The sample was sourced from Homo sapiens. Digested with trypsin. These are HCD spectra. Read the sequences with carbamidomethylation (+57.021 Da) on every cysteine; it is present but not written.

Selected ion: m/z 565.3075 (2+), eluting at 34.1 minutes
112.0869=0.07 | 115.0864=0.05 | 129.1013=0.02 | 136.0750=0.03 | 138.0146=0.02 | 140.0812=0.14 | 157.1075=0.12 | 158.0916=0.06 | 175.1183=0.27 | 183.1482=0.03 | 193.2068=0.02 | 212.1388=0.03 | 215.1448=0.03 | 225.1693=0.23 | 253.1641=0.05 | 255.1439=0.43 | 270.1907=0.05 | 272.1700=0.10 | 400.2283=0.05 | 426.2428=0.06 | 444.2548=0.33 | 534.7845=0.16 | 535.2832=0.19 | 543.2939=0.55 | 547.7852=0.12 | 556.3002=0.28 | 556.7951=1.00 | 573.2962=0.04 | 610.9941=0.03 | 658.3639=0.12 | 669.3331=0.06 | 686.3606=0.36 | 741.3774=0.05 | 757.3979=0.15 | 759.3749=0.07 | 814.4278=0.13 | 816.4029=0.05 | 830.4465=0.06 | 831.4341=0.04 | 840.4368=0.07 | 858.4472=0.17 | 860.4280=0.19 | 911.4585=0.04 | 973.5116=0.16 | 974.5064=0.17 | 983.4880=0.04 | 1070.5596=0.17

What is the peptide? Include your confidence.
RLTWEATPR
P(correct): 99%

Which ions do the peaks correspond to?
112.0869,Imm-R-NH3
157.1075,y1-H2O
158.0916,y1-NH3
175.1183,y1
253.1641,b2-NH3
255.1439,y2-NH3
270.1907,b2
272.1700,y2
426.2428,y4-H2O
444.2548,y4
556.3002,parent-H2O++
556.7951,parent-NH3++
573.2962,y5
658.3639,a5
669.3331,b5-NH3
686.3606,b5
757.3979,b6
759.3749,y6
830.4465,a7
840.4368,b7-H2O
858.4472,b7
860.4280,y7
973.5116,y8
974.5064,y8 M+1